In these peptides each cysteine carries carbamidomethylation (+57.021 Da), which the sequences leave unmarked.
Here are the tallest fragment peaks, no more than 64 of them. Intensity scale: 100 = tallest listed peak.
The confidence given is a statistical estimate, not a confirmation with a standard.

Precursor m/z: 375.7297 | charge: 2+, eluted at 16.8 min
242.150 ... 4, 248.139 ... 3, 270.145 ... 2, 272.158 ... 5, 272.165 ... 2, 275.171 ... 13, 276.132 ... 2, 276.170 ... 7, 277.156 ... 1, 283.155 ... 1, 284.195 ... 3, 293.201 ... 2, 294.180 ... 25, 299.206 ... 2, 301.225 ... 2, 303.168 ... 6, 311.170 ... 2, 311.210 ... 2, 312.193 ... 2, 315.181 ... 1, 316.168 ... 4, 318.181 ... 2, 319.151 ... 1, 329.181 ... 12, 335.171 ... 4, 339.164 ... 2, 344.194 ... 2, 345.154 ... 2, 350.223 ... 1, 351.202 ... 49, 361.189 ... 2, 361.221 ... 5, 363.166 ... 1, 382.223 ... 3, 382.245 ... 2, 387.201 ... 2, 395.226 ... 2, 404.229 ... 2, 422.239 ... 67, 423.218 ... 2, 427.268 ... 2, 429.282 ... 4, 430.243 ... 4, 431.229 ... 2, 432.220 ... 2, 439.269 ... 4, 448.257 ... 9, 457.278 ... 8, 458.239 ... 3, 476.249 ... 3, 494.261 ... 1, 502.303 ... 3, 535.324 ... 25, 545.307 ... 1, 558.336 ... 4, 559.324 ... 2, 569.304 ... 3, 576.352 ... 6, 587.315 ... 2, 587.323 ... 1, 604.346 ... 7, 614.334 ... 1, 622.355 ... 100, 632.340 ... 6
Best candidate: KSIAGFK, probability 0.99
Modified residues: none
Cleavages seen: 6 of 6
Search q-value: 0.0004
From protein: Large ribosomal subunit protein uL5 (rplE, B8H4E6)
Protein positions: 78-84
Species: Caulobacter vibrioides
Precursor neutral mass: 749.445 Da
Order taken from the database: none
Explained peaks: IAG internal 242.150, AGF internal 276.132, y2-H2O 276.170, y2-NH3 277.156, y2 294.180, a3 301.225, y6-NH3++ 303.168, b3-H2O 311.210, b3-NH3 312.193, SIAG internal 329.181, y3 351.202, b4-H2O 382.245, y4-H2O 404.229, y4 422.239, a5 429.282, b5-H2O 439.269, b5 457.278, y5 535.324, a6 576.352, b6-NH3 587.315, b6 604.346, y6 622.355

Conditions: Organism: Caulobacter vibrioides NA1000. Sample details: strain: NA1000; material: whole cells. Proteins were subjected to digestion with trypsin. For these measurements the instrument was timsTOF Pro.